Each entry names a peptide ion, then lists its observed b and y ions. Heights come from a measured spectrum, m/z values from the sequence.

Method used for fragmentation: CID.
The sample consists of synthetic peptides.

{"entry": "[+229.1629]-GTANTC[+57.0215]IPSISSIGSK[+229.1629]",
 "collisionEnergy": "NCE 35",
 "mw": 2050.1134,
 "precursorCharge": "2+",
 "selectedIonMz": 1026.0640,
 "moz": [376.276, 388.239, 459.276, 463.308, 520.329, 573.319, 633.413, 674.367, 689.384, 720.445, 739.908, 796.929, 807.477, 834.398, 882.972, 920.561, 947.482, 1007.593, 1044.535, 1104.646, 1131.567, 1217.730, 1244.651, 1331.683, 1377.761, 1418.715, 1478.809, 1531.799, 1588.820, 1592.852, 1663.889, 1675.852],
 "RelativeIntensity": [12, 5, 6, 6, 22, 10, 7, 8, 2, 11, 2, 4, 32, 46, 2, 19, 62, 6, 5, 100, 5, 13, 9, 4, 6, 4, 6, 5, 2, 3, 2, 3],
 "ann": ["y1", "b2", "b3", "y2", "y3", "b4", "y4", "b5", "y11++", "y5", "y12++", "y13++", "y6", "b6", "y15++", "y7", "b7", "y8", "b8", "y9", "b9", "y10", "b10", "b11", "y11", "b12", "y12", "b13", "b14", "y13", "y14", "b15"]}

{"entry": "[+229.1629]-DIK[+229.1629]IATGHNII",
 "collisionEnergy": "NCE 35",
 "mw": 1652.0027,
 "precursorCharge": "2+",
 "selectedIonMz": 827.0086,
 "moz": [345.197, 458.281, 496.288, 500.334, 550.858, 553.309, 579.368, 647.898, 654.357, 704.919, 725.394, 761.461, 815.539, 928.623, 999.660, 1100.708, 1157.729, 1195.736, 1294.788, 1308.820],
 "RelativeIntensity": [8, 1, 1, 2, 3, 1, 3, 17, 3, 100, 4, 55, 6, 7, 8, 5, 4, 2, 1, 4],
 "ann": ["b1", "b2", "y4", "b5++", "b6++", "y5", "b7++", "b8++", "y6", "b9++", "y7", "b10++", "b3", "b4", "b5", "b6", "b7", "y9", "b8", "y10"]}

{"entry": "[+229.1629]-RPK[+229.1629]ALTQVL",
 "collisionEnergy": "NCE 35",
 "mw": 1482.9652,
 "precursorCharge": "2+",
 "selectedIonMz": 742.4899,
 "moz": [386.271, 456.313, 512.855, 549.858, 563.379, 573.361, 627.408, 676.943, 840.582, 911.619, 1024.703, 1098.708, 1125.751, 1253.809],
 "RelativeIntensity": [8, 5, 5, 3, 13, 4, 100, 68, 1, 6, 5, 19, 5, 4],
 "ann": ["b1", "b4++", "b5++", "y8++", "b6++", "y5", "b7++", "b8++", "b3", "b4", "b5", "y8", "b6", "b7"]}

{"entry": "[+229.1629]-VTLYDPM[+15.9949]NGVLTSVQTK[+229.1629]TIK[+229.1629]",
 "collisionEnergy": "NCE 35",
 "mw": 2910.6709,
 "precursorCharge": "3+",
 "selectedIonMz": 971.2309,
 "moz": [329.239, 376.276, 430.286, 474.336, 489.360, 524.860, 543.370, 588.889, 590.407, 638.424, 681.940, 706.434, 732.464, 789.006, 821.461, 838.540, 867.050, 918.513, 924.072, 947.665, 997.590, 1046.116, 1048.713, 1065.549, 1103.630, 1161.643, 1176.772, 1179.592, 1185.161, 1212.167, 1236.613, 1241.703, 1268.708, 1275.840, 1292.227, 1335.682, 1362.872, 1448.766, 1463.920, 1549.813, 1577.004],
 "RelativeIntensity": [5, 16, 6, 3, 5, 3, 12, 4, 8, 4, 5, 13, 7, 12, 100, 4, 8, 6, 4, 8, 3, 85, 9, 2, 9, 6, 16, 2, 4, 3, 8, 4, 9, 5, 7, 4, 8, 1, 8, 1, 4],
 "ann": ["b1", "y1", "b2", "y4++", "y2", "y5++", "b3", "y6++", "y3", "y7++", "y8++", "b4", "y9++", "y10++", "b5", "y11++", "y12++", "b6", "y13++", "y4", "y14++", "y15++", "y5", "b7", "y16++", "b17++", "y6", "b8", "y17++", "b18++", "b9", "y18++", "b19++", "y7", "y19++", "b10", "y8", "b11", "y9", "b12", "y10"]}

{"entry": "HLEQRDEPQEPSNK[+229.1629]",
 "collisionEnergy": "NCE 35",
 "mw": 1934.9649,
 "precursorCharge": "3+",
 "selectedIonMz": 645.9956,
 "moz": [251.150, 337.705, 376.276, 380.193, 390.193, 454.715, 466.256, 490.319, 503.241, 508.251, 514.782, 567.270, 577.351, 579.304, 631.792, 664.353, 674.403, 680.318, 714.868, 723.834, 779.379, 780.856, 803.446, 843.418, 899.960, 908.422, 931.505, 1028.557, 1133.533, 1157.600, 1262.576],
 "RelativeIntensity": [16, 17, 6, 2, 11, 11, 1, 10, 4, 1, 19, 26, 13, 3, 100, 1, 86, 6, 5, 3, 31, 5, 10, 92, 44, 17, 1, 5, 3, 3, 9],
 "ann": ["b2", "y4++", "y1", "b3", "b6++", "b7++", "y6++", "y2", "b8++", "b4", "y7++", "b9++", "y3", "y8++", "b10++", "b5", "y4", "b11++", "y10++", "b12++", "b6", "b13++", "y5", "y12++", "y13++", "b7", "y6", "y7", "b9", "y8", "b10"]}

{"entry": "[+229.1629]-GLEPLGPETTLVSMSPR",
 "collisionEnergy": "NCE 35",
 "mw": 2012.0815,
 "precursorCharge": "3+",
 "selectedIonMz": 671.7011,
 "moz": [245.626, 272.172, 287.192, 359.204, 400.276, 445.742, 490.244, 496.266, 529.318, 560.787, 577.276, 609.313, 626.371, 637.824, 676.345, 694.366, 739.455, 742.893, 789.429, 796.477, 890.476, 893.529, 991.524, 1022.572, 1224.667, 1337.751],
 "RelativeIntensity": [2, 30, 2, 67, 4, 5, 44, 4, 21, 9, 79, 28, 100, 37, 16, 5, 32, 7, 37, 25, 14, 2, 2, 4, 5, 4],
 "ann": ["y4++", "y2", "b1", "y3", "b2", "y8++", "y4", "y9++", "b3", "y10++", "y5", "y11++", "b4", "y12++", "y6", "y13++", "b5", "y14++", "y7", "b6", "y8", "b7", "y9", "b8", "b10", "b11"]}